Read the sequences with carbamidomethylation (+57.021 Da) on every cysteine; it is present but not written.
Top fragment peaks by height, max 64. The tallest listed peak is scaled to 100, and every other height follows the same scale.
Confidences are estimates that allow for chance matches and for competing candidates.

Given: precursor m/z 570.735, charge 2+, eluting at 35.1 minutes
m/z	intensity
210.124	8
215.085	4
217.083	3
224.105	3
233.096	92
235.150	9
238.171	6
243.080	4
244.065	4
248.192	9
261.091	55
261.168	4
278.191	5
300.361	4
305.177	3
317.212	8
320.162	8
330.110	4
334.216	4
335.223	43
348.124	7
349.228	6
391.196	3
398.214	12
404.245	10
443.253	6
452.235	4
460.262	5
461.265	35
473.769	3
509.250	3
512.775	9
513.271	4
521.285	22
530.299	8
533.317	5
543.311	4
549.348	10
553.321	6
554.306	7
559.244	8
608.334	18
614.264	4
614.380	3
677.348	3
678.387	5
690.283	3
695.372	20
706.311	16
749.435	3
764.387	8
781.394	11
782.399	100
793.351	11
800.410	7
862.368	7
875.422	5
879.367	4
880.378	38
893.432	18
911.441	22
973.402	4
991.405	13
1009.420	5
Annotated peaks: 782.399 is y(8)-H3PO4 | 233.096 is a(2) | 261.091 is b(2) | 335.223 is y(3) | 880.378 is y(8) | 461.265 is y(5)-H3PO4 | 911.441 is y(9)-H3PO4 | 695.372 is y(7)-H3PO4 | 608.334 is y(6)-H3PO4 | 706.311 is y(6) | 991.405 is y(9)-H2O | 793.351 is y(7) | 404.245 is y(4)-H3PO4 | 317.212 is y(3)-H2O | 559.244 is y(5) | 862.368 is y(8)-H2O | 348.124 is b(3) | 238.171 is y(2) | 1009.420 is y(9) | 243.080 is b(2)-H2O | 330.110 is b(3)-H2O | 217.083 is int. ES
Putative IDs:
1. MESSFGS[+79.9663]PSK[+4.0251] (99%)
Mods: phosphorylation on S7 and a SILAC label on K10 | Chemical formula: C44H66[2H]4N11O20PS | Monoisotopic mass: 1139.4508 Da | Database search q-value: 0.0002 | From protein: Activating transcription factor 7-interacting protein 1 (ATF7IP, Q6VMQ6) | Protein positions: 471-480 | Organism: Homo sapiens | Order not fixed by the main ion series: G6-S7, S9-K10

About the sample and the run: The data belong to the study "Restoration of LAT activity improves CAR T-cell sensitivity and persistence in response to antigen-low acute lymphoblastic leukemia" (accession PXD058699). Species: Homo sapiens. The digest was prepared with trypsin. Spectra were recorded on Q Exactive HF-X using HCD fragmentation.